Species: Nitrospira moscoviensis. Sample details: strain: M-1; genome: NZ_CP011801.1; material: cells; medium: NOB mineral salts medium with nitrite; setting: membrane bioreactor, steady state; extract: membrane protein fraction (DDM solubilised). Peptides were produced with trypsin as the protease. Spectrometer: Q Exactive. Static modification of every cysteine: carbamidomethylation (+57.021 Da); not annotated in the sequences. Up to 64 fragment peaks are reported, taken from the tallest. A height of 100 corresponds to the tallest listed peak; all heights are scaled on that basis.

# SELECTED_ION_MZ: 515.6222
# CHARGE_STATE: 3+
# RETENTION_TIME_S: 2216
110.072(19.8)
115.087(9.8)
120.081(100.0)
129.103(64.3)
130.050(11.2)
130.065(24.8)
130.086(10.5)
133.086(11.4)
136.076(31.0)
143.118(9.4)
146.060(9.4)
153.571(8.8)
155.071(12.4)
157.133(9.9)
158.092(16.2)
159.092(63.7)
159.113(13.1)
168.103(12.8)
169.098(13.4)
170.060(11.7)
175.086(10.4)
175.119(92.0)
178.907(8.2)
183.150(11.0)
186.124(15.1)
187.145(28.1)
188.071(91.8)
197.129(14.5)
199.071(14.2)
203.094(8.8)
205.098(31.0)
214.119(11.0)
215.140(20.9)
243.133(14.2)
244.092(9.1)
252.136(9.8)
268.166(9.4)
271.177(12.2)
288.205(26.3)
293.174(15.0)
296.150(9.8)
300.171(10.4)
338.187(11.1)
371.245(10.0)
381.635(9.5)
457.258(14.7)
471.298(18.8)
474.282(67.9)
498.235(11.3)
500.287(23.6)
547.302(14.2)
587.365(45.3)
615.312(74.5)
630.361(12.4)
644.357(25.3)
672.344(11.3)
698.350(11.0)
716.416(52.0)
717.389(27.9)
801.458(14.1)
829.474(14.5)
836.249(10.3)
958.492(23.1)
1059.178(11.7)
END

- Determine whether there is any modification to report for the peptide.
  No modifications to list.

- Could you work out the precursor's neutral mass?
  By the relation M = (m/z − 1.00728) × 3, M is 1543.845 Da.

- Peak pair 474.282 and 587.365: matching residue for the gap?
  The residue matching the gap of 113.083 is leucine or isoleucine (L/I), residue mass 113.084.

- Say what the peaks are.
  175.119 y1 +R, 288.205 y2 +L, 474.282 y3 +W, 587.365 y4 +I, 716.416 y5 +E, 644.357 y10++, 371.245 b3 +RTL, 186.124 b3++, 500.287 b4 +E, 615.312 b5 +D, 958.492 b8 +TLE, 158.092 y1-NH3, 271.177 y2-NH3, 457.258 y3-NH3, 698.350 b6-H2O, 159.092 imm(W)

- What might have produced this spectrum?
  1. RTLEDTLEIWLR (prob. 99%)